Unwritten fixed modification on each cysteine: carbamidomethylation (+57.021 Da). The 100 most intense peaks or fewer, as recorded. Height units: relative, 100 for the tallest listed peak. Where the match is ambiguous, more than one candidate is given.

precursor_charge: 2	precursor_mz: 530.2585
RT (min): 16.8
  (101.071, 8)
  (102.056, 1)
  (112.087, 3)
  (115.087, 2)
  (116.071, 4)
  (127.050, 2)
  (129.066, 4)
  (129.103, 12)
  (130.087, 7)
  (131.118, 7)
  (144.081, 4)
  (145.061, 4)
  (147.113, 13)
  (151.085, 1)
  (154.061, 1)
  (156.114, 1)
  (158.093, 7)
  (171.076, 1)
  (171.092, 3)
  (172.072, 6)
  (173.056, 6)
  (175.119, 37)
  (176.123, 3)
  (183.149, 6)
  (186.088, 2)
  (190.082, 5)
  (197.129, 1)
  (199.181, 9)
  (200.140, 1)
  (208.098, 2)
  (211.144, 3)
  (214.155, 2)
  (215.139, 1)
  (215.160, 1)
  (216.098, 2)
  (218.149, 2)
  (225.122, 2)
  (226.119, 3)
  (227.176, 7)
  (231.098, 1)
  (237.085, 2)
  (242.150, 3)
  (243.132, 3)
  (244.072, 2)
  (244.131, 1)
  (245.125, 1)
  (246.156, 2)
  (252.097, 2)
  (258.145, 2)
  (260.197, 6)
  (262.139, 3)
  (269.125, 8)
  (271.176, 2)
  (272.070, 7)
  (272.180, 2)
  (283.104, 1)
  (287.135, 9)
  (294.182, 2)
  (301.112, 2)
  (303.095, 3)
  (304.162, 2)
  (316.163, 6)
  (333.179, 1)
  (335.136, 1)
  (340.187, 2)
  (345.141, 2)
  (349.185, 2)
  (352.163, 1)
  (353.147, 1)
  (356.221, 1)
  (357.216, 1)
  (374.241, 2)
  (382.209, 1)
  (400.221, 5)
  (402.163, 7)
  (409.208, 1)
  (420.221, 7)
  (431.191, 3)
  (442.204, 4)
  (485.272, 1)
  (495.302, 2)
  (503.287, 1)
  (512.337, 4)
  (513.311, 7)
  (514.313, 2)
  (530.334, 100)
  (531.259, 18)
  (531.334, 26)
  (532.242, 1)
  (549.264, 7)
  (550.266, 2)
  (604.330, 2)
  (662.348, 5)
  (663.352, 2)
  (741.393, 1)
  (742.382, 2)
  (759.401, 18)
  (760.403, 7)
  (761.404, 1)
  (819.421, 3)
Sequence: DGQPLEASSR
Match confidence: very high, 99%
Also possible: none found
Calculated monoisotopic mass: 1058.4993 Da | Error: +3.0 ppm | Bonds covered: 7 of 9 | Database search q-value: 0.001 | Precursor neutral mass: 1058.502 Da
What each peak is: 175.119 [y1]; 349.185 [y3]; 420.221 [y4]; 549.264 [y5]; 662.348 [y6]; 759.401 [y7]; 173.056 [b2]; 301.112 [b3]; 158.093 [y1-17]; 245.125 [y2-17]; 532.242 [y5-17]; 741.393 [y7-18]; 283.104 [b3-18]; 145.061 [a2]; 340.187 [internal PLE]; 101.071 [immonium Q]; 102.056 [immonium E]; 112.087 [immonium R-17]; 176.123 [y1 isotope]; 550.266 [y5 isotope]; 663.352 [y6 isotope]; 760.403 [y7 isotope]; 761.404 [y7 2nd isotope]

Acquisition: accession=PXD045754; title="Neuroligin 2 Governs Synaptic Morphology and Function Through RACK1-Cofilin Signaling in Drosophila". Sample organism: Drosophila melanogaster. Conditions of this sample: extract: affinity pull-down. Cleaved with trypsin. Fragmentation by HCD; spectra measured on Q Exactive.